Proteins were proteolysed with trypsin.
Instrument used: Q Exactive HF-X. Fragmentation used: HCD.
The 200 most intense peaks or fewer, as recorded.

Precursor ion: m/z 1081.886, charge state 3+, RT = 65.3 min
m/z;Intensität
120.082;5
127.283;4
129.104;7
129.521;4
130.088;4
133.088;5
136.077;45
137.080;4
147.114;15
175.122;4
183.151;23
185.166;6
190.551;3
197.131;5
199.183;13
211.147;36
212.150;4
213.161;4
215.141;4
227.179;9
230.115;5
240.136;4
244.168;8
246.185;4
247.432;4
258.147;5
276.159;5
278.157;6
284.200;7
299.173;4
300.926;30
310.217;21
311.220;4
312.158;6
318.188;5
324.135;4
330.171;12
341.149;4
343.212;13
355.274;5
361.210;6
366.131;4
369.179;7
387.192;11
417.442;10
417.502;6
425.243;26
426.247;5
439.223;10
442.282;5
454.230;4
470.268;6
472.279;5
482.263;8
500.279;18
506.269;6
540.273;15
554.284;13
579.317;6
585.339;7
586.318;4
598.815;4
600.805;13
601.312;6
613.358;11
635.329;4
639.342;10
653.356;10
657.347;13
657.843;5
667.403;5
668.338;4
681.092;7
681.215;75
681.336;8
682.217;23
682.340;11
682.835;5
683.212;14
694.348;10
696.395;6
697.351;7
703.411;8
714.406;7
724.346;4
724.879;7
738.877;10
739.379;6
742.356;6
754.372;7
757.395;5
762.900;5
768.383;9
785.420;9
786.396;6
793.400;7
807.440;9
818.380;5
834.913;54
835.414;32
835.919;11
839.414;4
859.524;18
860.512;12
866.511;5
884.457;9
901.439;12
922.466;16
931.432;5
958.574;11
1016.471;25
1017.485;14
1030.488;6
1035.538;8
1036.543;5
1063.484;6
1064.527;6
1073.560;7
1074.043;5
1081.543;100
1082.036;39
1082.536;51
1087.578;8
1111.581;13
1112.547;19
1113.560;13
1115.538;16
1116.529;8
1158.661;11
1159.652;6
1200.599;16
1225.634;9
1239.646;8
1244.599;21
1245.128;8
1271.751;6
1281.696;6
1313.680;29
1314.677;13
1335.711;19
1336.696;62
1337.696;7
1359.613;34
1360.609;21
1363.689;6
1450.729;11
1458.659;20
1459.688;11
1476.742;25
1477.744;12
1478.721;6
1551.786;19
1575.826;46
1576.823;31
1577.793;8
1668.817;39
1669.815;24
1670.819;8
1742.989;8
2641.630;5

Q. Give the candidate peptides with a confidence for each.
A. ILGVTDVHSYDLYVPLVDEVDFDVTYEK
Posterior probability: 0.99

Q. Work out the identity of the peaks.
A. 120.082 = immonium F | 129.104 = y1-H2O | 130.088 = y1-NH3 | 136.077 = immonium Y | 137.080 = immonium Y 13C | 147.114 = y1 | 199.183 = a2 | 227.179 = b2 | 258.147 = y2-H2O | 276.159 = y2 | 284.200 = b3 | 310.217 = int VPL | 311.220 = int VPL 13C | 366.131 = int SYD | 369.179 = y6-NH3 2+ | 425.243 = int PLVD | 426.247 = int PLVD 13C | 439.223 = y3 | 540.273 = y4 | 554.284 = int PLVDE | 600.805 = b11 2+ | 601.312 = b11 2+ 13C | 639.342 = y5 | 653.356 = int PLVDEV | 657.347 = b12 2+ | 657.843 = b12 2+ 13C | 738.877 = b13 2+ | 739.379 = b13 2+ 13C | 754.372 = y6 | 834.913 = y14 2+ | 835.414 = y14 2+ 13C | 835.919 = y14 2+ 13C2 | 884.457 = y15 2+ | 901.439 = y7 | 1016.471 = y8 | 1115.538 = y9 | 1200.599 = b11 | 1313.680 = b12 | 1314.677 = b12 13C | 1359.613 = y11 | 1360.609 = y11 13C | 1476.742 = b13 | 1477.744 = b13 13C | 1575.826 = b14 | 1576.823 = b14 13C | 1668.817 = y14 | 1669.815 = y14 13C | 1670.819 = y14 13C2
Probable second peptide in the scan: GISELITNPGFINLDFADVK, 2+, precursor 1082.09. Ions: 246.185 = y2 | 361.210 = y3 | 387.192 = b4 | 500.279 = b5 | 579.317 = y5 | 613.358 = b6 | 694.348 = y6 | 714.406 = b7 | 807.440 = y7 | 1335.711 = y12